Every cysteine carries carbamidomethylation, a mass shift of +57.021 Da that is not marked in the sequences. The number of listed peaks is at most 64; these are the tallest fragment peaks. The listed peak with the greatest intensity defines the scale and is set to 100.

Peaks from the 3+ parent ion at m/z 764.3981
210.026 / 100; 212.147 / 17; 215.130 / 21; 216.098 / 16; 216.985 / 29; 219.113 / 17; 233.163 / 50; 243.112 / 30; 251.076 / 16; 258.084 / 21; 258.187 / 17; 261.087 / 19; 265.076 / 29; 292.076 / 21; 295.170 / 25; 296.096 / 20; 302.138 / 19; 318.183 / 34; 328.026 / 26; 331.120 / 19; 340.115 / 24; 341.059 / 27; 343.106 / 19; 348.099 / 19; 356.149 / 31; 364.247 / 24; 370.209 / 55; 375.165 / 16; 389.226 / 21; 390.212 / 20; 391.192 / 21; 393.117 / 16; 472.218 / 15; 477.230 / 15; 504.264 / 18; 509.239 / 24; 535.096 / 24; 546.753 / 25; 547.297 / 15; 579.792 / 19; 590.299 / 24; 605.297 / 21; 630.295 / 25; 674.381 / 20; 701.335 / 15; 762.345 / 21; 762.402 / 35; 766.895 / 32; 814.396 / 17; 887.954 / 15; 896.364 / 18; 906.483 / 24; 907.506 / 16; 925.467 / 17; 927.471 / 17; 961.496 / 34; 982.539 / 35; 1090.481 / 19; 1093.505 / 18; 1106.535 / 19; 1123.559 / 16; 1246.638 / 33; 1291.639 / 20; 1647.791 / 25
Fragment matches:
  630.295 y5+
  701.335 y6+ +A
  1106.535 y9+ +EYL
  766.895 y13++
  887.954 y15++ +IE
  961.496 y16++ +F
  370.209 b4+
Interpretation: AQAVFIELEALEYLAM[Oxidation]AHQK
Confidence in the match: probable, 90%
Lower-ranked matches: none
Modifications: oxidation on M16; Calculated monoisotopic mass: 2290.1668 Da; Precursor error: +2.5 ppm; Intensity explained: 13%; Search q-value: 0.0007; Species: Saccharomyces cerevisiae; Neutral mass: 2290.172 Da

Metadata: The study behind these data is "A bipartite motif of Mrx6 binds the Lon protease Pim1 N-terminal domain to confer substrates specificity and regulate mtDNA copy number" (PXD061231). Source species: Saccharomyces cerevisiae. Digested with trypsin. Tandem mass spectra were obtained on impact II. Processing: isotope clusters collapsed and converted to charge 1; other peaks left as measured.